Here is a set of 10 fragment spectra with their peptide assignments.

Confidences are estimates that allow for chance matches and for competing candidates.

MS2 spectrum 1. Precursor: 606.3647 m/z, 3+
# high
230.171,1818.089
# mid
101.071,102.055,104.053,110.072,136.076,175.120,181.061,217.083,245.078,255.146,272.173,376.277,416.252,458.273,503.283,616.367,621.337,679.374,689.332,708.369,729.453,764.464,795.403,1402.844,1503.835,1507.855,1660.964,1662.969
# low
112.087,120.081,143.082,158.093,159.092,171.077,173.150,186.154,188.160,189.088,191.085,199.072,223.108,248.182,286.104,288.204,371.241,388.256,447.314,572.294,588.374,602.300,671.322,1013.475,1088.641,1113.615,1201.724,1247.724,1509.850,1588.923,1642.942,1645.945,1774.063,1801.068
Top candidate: [TMT6plex]-WSLLQQQK[TMT6plex]TAR, confident
Identified fragments:
101.07: Q immonium
112.09: R-NH3 immonium
158.09: y(1)-NH3
159.09: W immonium
175.12: y(1)
230.17: intact tag
388.26: a(1)
416.25: b(1)
503.28: b(2)
588.37: a(3)
616.37: b(3)
729.45: b(4)
1088.64: y(7)
1201.72: y(8)

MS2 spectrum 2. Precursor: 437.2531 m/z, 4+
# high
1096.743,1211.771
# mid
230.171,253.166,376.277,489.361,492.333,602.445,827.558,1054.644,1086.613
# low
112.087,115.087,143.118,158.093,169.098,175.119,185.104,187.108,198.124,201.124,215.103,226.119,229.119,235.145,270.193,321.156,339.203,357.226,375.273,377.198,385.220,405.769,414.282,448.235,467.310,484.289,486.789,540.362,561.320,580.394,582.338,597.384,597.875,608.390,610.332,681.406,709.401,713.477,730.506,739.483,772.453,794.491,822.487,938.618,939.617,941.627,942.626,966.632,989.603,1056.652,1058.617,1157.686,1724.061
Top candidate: [TMT6plex]-VYTFEM[Oxidation]QIIK[TMT6plex], probable
Identified fragments:
230.17: intact tag
376.28: y(1)
489.36: y(2)
602.45: y(3)
713.48: y(4)-NH3
730.51: y(4)

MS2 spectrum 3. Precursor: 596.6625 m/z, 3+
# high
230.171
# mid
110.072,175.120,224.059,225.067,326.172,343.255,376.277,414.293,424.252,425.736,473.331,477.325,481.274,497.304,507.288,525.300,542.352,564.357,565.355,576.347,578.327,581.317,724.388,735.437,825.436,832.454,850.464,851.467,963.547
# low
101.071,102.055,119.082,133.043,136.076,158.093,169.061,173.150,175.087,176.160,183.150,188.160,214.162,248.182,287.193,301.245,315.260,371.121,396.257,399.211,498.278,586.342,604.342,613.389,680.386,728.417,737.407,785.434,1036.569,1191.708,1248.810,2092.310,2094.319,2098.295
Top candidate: [TMT6plex]-GHTPLDLTC[Carbamidomethyl]STK[TMT6plex], confident
Identified fragments:
110.07: H immonium
133.04: C(cam) immonium
230.17: intact tag
287.19: b(1)
326.17: int(PLD)
376.28: y(1)
396.26: a(2)
424.25: b(2)
425.74: b(6) 2+
477.33: y(2)
497.30: a(3)
507.29: b(3)-H2O
525.30: b(3)
564.36: y(3)
604.34: b(4)-H2O
724.39: y(4)
735.44: b(5)
825.44: y(5)
832.45: b(6)-H2O
850.46: b(6)
963.55: b(7)

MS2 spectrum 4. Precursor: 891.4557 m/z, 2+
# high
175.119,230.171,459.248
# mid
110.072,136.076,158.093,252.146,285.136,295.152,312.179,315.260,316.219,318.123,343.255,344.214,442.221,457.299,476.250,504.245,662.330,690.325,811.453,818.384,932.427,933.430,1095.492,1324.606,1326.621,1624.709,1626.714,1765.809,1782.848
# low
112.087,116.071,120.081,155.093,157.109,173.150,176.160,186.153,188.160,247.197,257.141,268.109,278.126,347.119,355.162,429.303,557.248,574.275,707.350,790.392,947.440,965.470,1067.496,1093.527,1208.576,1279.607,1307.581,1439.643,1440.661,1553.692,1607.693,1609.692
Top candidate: [TMT6plex]-LNPQEYLTSTAC[Carbamidomethyl]R, probable
Identified fragments:
112.09: R-NH3 immonium
136.08: Y immonium
157.11: y(1)-H2O
158.09: y(1)-NH3
175.12: y(1)
230.17: intact tag
315.26: a(1)
318.12: y(2)-NH3
343.26: b(1)
355.16: int(PQE)
429.30: a(2)
457.30: b(2)
790.39: y(7)-H2O
811.45: b(5)

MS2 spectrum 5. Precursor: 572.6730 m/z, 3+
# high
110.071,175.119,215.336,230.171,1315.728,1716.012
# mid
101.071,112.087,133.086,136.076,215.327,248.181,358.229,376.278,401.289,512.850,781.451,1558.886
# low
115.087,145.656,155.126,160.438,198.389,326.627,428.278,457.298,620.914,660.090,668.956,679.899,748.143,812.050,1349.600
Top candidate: [TMT6plex]-QVQEK[TMT6plex]EDLLR, probable
Identified fragments:
101.07: Q immonium
112.09: R-NH3 immonium
175.12: y(1)
230.17: intact tag
358.23: b(1)
401.29: y(3)
457.30: b(2)
679.90: y(9) 2+
1315.73: b(7)
1716.01: prec

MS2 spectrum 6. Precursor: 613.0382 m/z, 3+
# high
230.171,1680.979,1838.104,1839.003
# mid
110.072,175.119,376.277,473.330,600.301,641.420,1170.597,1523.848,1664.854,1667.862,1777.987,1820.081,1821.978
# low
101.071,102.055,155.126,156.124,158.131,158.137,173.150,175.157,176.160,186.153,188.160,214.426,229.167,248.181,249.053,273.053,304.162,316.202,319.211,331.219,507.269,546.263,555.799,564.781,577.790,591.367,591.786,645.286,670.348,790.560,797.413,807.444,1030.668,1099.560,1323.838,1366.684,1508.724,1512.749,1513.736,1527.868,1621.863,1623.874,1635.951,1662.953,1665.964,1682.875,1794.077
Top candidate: [TMT6plex]-TTK[TMT6plex]LQSESQK[TMT6plex], probable
Identified fragments:
101.07: Q immonium
102.06: E immonium
230.17: intact tag
331.22: b(1)
376.28: y(1)
591.37: y(3)
807.44: y(5)
1030.67: b(5)

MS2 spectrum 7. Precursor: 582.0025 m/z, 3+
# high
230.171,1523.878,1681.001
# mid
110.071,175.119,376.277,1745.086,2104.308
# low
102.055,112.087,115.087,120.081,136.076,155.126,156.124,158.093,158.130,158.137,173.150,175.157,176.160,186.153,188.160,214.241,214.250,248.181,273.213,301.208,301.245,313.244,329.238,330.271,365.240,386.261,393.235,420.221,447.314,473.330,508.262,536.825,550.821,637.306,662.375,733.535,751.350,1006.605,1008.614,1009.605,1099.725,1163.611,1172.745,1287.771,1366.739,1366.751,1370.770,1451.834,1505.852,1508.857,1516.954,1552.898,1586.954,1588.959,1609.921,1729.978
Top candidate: [TMT6plex]-YDENLM[Oxidation]K[TMT6plex]K[TMT6plex], probable
Identified fragments:
102.06: E immonium
136.08: Y immonium
230.17: intact tag
365.24: a(1)
376.28: y(1)
393.24: b(1)
508.26: b(2)
637.31: b(3)
733.54: y(2)
751.35: b(4)
1172.75: y(6)-CH4SO
1287.77: y(7)-CH4SO

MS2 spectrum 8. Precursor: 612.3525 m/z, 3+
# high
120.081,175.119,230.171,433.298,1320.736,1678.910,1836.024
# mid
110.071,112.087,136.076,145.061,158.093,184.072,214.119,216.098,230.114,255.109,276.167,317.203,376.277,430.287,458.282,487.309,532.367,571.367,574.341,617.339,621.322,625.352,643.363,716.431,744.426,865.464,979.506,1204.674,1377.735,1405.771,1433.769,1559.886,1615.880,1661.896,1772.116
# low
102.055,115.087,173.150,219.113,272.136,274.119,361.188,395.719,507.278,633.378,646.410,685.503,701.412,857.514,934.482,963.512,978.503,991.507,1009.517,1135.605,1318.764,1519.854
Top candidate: [TMT6plex]-YNNPEK[TMT6plex]LLETR, probable
Identified fragments:
102.06: E immonium
112.09: R-NH3 immonium
136.08: Y immonium
158.09: y(1)-NH3
175.12: y(1)
230.17: intact tag
276.17: y(2)
507.28: b(2)
621.32: b(3)
1204.67: b(6)
1559.89: b(9)

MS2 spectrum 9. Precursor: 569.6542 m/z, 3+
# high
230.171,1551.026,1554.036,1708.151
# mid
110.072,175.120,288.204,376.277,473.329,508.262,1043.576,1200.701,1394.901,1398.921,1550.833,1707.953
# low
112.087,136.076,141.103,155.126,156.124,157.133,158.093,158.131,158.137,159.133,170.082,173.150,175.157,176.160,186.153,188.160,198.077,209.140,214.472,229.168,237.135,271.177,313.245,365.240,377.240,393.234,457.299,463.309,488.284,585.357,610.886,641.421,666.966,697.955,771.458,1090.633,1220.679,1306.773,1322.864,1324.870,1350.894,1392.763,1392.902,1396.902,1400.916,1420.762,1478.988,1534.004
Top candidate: [TMT6plex]-YDPQK[TMT6plex]EAELR, probable
Identified fragments:
112.09: R-NH3 immonium
136.08: Y immonium
158.09: y(1)-NH3
175.12: y(1)
230.17: intact tag
271.18: y(2)-NH3
288.20: y(2)
365.24: a(1)
393.23: b(1)
488.28: y(4)
508.26: b(2)
1090.63: b(5)

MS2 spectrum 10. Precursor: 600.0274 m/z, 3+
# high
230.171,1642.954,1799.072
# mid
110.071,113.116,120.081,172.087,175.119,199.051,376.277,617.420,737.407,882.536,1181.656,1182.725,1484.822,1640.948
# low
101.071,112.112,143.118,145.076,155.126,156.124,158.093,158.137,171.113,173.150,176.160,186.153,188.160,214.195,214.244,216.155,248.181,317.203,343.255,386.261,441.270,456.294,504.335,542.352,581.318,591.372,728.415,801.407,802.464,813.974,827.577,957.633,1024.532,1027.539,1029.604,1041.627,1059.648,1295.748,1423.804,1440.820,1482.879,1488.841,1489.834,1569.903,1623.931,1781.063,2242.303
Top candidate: [TMT6plex]-SFK[TMT6plex]TSGDLQK[TMT6plex], probable
Identified fragments:
101.07: Q immonium
120.08: F immonium
230.17: intact tag
317.20: b(1)
376.28: y(1)
504.34: y(2)
617.42: y(3)
1181.66: b(7)

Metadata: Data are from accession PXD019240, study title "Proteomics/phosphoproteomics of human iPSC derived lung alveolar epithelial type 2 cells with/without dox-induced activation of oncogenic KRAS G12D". Taxon: Homo sapiens. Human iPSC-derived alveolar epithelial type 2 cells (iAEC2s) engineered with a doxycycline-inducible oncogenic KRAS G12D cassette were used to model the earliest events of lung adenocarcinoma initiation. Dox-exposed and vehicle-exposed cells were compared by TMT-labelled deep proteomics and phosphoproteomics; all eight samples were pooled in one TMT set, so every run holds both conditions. Digestion enzyme: trypsin. The spectra were recorded on Q Exactive HF-X. Note that fragments of known charge are reported as if singly charged.